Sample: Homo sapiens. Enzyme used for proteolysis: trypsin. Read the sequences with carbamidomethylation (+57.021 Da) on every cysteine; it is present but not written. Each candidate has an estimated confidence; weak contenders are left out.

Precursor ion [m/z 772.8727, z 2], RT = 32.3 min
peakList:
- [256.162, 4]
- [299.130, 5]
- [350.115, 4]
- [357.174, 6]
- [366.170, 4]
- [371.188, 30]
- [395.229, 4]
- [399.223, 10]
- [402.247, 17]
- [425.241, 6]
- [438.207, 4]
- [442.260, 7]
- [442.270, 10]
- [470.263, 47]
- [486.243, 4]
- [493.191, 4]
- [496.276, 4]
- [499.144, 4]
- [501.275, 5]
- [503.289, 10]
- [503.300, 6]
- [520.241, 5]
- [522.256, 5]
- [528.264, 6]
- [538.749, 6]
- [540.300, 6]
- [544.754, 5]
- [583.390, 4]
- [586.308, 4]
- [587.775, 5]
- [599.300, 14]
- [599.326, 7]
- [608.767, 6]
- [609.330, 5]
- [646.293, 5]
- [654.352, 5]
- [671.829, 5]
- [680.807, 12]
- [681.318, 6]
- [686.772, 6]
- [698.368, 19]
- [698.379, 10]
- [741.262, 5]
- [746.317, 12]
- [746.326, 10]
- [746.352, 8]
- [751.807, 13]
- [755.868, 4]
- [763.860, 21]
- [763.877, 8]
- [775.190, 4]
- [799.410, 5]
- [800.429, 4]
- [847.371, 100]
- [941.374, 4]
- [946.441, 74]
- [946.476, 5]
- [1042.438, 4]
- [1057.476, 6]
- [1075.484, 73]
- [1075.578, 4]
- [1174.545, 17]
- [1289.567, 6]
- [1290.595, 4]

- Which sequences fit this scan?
  ALADVEVTY[Phospho]TVQR, 0.99

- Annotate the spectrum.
  256.162 -> b(3), 371.188 -> b(4), 399.223 -> int LADV, 402.247 -> y(3), 442.260 -> a(5), 470.263 -> b(5), 503.289 -> y(4), 587.775 -> y(9)^2+, 599.300 -> b(6), 680.807 -> y(11)^2+, 698.368 -> b(7), 746.326 -> y(5), 763.860 -> precursor-H2O^2+, 799.410 -> b(8), 847.371 -> y(6), 946.441 -> y(7), 1042.438 -> b(9), 1057.476 -> y(8)-H2O, 1075.484 -> y(8), 1174.545 -> y(9), 1289.567 -> y(10)

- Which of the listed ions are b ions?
  b3, b4, b5, b6, b7, b8 and b9.

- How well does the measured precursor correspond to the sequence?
  m/z (calc) = 772.8714; error = +1.6 ppm.